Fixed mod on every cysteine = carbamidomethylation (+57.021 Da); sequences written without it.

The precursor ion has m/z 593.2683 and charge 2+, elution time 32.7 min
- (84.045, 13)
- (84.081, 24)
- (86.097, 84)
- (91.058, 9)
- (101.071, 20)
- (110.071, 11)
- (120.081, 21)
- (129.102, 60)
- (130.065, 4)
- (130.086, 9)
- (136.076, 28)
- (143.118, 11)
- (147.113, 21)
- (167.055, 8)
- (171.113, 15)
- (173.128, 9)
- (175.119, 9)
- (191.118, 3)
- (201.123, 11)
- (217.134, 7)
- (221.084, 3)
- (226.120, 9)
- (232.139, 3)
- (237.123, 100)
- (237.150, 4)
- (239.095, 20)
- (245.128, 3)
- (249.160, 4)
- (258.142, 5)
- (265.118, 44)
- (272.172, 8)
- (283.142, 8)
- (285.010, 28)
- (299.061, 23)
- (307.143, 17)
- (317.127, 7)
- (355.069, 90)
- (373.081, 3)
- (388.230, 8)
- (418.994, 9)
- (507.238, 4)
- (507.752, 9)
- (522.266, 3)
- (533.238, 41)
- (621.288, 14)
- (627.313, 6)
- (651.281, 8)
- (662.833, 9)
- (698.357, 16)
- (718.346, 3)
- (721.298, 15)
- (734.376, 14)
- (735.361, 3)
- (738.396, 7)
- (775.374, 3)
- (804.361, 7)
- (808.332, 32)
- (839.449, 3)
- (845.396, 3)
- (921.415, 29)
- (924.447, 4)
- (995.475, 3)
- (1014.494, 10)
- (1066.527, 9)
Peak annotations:
147.113	y1
307.143	y2
533.238	y4
721.298	y6
808.332	y7
921.415	y8
265.118	b2
129.102	y1-H2O
130.086	y1-NH3
237.123	a2
173.128	int LS-CO
201.123	int LS
258.142	int LSG
84.045	immonium E-H2O
84.081	immonium K-NH3
86.097	immonium L/I
136.076	immonium Y
Peptide: TYLSGMPECK
Posterior probability: 0.99
PTMs: only the fixed ones
Formula: C50H80N12O17S2
Matched intensity: 53%

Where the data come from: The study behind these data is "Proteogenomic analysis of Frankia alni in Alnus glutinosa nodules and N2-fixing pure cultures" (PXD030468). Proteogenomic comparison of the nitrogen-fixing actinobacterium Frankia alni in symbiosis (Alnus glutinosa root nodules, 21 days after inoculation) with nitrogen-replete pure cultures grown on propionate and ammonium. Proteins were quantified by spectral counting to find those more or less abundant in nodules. Conditions of this sample: organism: Frankia alni; strain: ACN14a. Proteolysis: trypsin. Note that the instrument was Q Exactive HF.